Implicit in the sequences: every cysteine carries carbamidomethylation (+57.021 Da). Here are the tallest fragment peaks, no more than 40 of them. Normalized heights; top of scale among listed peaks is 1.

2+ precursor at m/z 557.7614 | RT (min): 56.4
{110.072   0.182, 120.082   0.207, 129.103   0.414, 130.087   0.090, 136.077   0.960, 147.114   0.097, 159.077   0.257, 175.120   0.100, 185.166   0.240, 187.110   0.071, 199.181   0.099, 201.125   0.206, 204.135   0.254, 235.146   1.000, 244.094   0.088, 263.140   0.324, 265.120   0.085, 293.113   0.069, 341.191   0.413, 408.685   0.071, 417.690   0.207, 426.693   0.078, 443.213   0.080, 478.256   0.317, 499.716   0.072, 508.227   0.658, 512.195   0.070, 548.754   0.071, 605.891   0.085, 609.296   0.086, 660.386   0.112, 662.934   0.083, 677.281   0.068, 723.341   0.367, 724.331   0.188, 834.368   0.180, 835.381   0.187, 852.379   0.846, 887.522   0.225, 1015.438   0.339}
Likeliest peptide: VYENMHHGK (prob. 99%)
Formula: C48H71N15O14S
Calculated mass: 1113.5026 Da
Mass error: +5.1 ppm
Protein: MAP kinase-activated protein kinase 3 (MAPKAPK3, Q16644)
Residues: 103-111
Taxon: Homo sapiens
Stretches of unproven order: none
Ion assignments: imm(H) = 110.072; y_1-H2O = 129.103; y_1-NH3 = 130.087; imm(Y) = 136.077; y_1 = 147.114; y_2-NH3 = 187.110; y_2 = 204.135; a_2 = 235.146; internal EN = 244.094; b_2 = 263.140; internal YE-CO = 265.120; internal YE = 293.113; y_3 = 341.191; y_7-H2O++ = 417.690; y_7++ = 426.693; y_4 = 478.256; y_8-NH3++ = 499.716; y_8++ = 508.227; internal ENMH = 512.195; precursor-H2O++ = 548.754; y_5 = 609.296; y_6 = 723.341; y_7-H2O = 834.368; y_7 = 852.379; y_8 = 1015.438

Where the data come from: Sample source (organism): Homo sapiens. The method of fragmentation was HCD.